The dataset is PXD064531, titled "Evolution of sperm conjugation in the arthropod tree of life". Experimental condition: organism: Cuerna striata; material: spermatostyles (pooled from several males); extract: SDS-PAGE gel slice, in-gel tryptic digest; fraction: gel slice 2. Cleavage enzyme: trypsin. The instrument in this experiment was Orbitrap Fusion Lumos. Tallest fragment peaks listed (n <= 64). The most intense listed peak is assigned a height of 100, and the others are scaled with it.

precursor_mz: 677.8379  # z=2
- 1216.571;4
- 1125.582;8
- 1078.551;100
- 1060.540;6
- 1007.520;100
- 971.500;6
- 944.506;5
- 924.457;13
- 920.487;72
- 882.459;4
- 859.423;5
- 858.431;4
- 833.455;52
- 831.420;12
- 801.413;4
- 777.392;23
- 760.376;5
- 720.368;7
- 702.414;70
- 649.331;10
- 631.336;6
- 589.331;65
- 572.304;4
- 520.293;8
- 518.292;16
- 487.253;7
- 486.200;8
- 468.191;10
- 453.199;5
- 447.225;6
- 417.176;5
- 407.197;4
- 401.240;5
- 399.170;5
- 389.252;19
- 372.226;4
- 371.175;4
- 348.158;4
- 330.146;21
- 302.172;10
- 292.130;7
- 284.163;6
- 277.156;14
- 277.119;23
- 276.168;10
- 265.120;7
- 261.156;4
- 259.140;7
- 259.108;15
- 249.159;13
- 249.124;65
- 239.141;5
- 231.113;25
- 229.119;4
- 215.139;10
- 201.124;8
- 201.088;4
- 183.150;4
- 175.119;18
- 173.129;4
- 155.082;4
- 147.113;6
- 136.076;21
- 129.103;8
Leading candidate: EFASSMIAELTR - 99%
Modified residues: none
Precursor mass error: +1.0 ppm
Matched intensity: 67%
Backbone bonds with an ion: 10 of 11
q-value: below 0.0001
Observed mass: 1353.661 Da
Stretches of unproven order: E1-F2
Labelled peaks: 175.119 y1, 201.088 AE internal, 249.124 a2, 259.108 b2-18, 259.140 y2-17, 276.168 y2, 277.119 b2, 330.146 b3-18, 348.158 b3, 372.226 y3-17, 389.252 y3, 417.176 b4-18, 518.292 y4, 572.304 y5-17, 589.331 y5, 702.414 y6, 833.455 y7, 920.487 y8, 1007.520 y9, 1060.540 y10-18, 1078.551 y10
Another precursor seems to contribute: ITMQNPEYEFGAEMLTR [z=3] - 215.139 b2, 520.293 y4, 649.331 y5, 720.368 y6, 777.392 y7, 924.457 y8, 1216.571 y10